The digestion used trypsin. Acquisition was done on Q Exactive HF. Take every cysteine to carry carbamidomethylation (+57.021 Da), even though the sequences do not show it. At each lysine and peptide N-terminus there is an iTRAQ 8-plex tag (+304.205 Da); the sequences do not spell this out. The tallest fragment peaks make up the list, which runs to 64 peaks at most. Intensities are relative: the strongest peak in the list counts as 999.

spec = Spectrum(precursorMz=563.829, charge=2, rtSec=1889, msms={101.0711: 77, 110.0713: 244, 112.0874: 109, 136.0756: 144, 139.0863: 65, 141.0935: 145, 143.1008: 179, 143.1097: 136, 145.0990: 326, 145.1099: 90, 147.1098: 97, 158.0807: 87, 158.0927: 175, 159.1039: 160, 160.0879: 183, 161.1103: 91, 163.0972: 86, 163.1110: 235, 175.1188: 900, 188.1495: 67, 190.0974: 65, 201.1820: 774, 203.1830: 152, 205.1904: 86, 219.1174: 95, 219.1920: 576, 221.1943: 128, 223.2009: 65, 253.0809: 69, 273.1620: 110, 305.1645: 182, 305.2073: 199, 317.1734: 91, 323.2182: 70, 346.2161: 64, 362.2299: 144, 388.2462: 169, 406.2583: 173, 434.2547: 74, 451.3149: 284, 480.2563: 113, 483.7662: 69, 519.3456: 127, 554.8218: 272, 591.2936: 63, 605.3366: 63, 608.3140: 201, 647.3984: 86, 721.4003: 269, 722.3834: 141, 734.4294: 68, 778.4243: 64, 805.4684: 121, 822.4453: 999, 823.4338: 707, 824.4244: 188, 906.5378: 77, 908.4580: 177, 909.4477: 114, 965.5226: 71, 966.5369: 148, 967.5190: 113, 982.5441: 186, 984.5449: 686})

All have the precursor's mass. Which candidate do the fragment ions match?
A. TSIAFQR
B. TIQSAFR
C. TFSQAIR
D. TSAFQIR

B, peptide TIQSAFR.

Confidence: very high, 99%
Ions assigned: 101.0711 [imm. Q]; 112.0874 [imm. R-NH3]; 158.0927 [y1-NH3]; 175.1188 [y1]; 305.1645 [y2-NH3]; 406.2583 [b1]; 480.2563 [y4]; 519.3456 [b2]; 554.8218 [precursor-H2O++]; 591.2936 [y5-NH3]; 608.3140 [y5]; 647.3984 [b3]; 721.4003 [y6]; 734.4294 [b4]; 805.4684 [b5]